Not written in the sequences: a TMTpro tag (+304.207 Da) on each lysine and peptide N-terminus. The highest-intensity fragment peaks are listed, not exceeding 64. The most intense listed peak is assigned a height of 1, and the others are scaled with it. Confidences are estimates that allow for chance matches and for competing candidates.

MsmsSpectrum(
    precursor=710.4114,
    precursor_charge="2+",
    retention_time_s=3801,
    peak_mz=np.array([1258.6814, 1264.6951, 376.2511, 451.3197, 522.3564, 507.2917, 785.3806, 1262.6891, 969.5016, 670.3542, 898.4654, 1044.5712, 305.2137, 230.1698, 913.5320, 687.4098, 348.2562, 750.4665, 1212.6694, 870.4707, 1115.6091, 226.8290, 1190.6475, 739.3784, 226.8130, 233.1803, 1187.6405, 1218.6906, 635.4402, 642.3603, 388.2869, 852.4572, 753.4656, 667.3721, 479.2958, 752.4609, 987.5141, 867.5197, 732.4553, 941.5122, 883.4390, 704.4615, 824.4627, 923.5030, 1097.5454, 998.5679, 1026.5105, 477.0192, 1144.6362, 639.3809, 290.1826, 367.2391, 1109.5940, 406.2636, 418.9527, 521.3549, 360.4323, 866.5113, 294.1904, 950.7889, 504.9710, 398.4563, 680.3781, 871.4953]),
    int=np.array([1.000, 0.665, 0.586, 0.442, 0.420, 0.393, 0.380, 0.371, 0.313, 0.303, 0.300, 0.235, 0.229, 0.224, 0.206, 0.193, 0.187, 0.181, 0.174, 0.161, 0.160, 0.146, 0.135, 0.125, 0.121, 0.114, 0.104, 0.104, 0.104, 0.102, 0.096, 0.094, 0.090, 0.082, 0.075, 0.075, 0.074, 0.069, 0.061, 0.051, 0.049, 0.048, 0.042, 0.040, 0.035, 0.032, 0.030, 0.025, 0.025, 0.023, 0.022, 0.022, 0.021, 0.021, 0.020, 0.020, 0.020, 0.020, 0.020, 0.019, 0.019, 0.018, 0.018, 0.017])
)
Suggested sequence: MSFDIAK - likely
Measured neutral mass: 1418.808 Da
Peaks accounted for:
451.3197: y1
522.3564: y2
785.3806: b4
969.5016: b6
670.3542: b3
898.4654: b5
305.2137: cleaved tag
750.4665: y4
870.4707: a5
635.4402: y3
642.3603: a3
732.4553: y4-H2O
941.5122: a6

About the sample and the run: Proteins were subjected to digestion with trypsin. The spectra were recorded on Orbitrap Fusion Lumos.